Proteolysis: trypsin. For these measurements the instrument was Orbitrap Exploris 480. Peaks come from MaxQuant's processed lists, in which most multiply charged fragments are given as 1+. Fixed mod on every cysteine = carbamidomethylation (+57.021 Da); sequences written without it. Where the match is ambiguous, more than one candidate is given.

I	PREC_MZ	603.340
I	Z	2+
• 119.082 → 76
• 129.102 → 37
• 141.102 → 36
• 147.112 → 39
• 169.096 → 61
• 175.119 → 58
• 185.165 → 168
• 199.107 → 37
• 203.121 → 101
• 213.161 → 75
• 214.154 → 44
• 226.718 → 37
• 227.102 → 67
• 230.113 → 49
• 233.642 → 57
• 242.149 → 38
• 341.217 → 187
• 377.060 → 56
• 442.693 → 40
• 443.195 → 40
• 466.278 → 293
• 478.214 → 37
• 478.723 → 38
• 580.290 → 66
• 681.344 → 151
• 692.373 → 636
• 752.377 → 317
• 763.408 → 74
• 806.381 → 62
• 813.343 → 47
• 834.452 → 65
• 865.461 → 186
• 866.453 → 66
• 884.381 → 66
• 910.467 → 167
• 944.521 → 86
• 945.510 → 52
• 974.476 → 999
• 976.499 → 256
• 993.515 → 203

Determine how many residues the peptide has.
It contains 12 residues.

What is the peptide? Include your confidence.
VIQIATSSSTAK
Match confidence: 99%

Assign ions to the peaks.
129.10 (y1-H2O) | 147.11 (y1) | 185.17 (a2) | 213.16 (b2) | 341.22 (b3) | 580.29 (y6) | 681.34 (y7) | 752.38 (y8) | 865.46 (y9) | 976.50 (y10-NH3) | 993.52 (y10)

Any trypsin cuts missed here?
Count: 0.

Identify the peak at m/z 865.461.
Assignment for m/z 865.461: y9, i.e. the last 9 residues (IATSSSTAK), charge 1+.

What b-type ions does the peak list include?
b2 and b3.

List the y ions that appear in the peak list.
y1, y6, y7, y8, y9 and y10.